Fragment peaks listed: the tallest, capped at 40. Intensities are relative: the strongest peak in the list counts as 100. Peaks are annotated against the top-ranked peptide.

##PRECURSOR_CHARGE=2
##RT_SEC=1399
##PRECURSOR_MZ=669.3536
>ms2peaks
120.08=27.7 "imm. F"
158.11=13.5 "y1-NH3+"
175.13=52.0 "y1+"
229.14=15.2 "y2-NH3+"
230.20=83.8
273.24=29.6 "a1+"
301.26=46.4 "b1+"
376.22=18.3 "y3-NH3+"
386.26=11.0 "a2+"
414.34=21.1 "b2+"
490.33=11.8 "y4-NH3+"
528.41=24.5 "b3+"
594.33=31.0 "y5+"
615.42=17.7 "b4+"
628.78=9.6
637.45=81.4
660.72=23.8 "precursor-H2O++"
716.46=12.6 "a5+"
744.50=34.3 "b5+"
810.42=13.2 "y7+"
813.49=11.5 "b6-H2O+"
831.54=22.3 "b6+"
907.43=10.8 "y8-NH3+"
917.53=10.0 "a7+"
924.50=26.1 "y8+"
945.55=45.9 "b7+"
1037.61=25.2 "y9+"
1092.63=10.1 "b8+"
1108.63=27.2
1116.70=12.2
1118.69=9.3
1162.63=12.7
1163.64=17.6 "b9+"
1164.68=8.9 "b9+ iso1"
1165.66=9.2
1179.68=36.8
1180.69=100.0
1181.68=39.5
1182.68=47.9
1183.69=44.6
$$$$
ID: (tmt)-ALNSESNFAR (prob. 99%)
Mods: a TMT 6/10/11-plex tag on the N-terminus; Chemical formula: C54[13C]4H93N16[15N]O19; Mass error: -0.9 ppm; Bond coverage: 9 of 9; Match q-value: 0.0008; Observed mass: 1336.693 Da; Peptide ends: one end was not made by the enzyme; Order not shown by the fragments: none

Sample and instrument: Taxon: Homo sapiens. The proteins had been digested by trypsin. Tandem mass spectra were obtained on Orbitrap Fusion by means of HCD fragmentation. Fragment tolerance: 0.5 m/z.